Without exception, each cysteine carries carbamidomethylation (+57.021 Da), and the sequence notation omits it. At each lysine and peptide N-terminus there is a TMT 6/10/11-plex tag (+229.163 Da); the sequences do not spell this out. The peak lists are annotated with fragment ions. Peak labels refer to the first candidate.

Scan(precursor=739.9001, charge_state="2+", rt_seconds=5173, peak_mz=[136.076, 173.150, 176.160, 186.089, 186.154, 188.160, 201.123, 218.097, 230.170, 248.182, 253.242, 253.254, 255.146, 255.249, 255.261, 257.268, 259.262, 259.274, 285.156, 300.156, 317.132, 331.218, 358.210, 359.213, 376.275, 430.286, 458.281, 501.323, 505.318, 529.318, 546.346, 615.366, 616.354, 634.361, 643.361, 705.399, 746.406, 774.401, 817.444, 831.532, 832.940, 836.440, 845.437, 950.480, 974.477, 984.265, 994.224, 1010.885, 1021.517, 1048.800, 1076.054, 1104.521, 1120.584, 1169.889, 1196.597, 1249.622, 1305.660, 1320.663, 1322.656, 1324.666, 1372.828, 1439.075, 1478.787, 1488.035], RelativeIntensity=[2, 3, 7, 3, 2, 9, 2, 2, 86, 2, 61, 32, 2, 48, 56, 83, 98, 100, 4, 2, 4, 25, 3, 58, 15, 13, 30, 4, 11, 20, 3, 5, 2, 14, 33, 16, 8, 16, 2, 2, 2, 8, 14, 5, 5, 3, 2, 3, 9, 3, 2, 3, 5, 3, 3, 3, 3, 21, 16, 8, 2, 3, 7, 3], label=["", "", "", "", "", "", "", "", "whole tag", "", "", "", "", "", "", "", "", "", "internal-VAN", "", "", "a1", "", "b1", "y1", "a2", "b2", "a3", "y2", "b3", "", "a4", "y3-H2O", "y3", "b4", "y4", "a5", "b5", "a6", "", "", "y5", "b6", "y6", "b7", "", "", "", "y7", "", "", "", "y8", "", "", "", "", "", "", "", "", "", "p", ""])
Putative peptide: EVANMAEEK (confidence 99%)
Theoretical neutral mass: 1477.7852 Da | Backbone bonds with an ion: 8 of 8 | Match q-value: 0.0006 | Protein match: 2-oxoisovalerate dehydrogenase E1 component beta subunit (MGAL_10B068134, A0A8B6CTD7) | Protein positions: 797-805 | Species: Mytilus galloprovincialis | Measured neutral mass: 1477.786 Da

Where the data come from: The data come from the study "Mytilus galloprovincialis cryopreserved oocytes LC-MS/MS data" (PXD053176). The sample analysed here came from Mytilus galloprovincialis. Conditions of this sample: material: oocytes; multiplexed conditions: seawater control, DMSO 1.5 M, ethylene glycol 1.5 M, each cryoprotectant with flash freezing or monitored slow freezing; fraction: 2. Cleaved with trypsin. The spectra were recorded on LTQ Orbitrap Elite.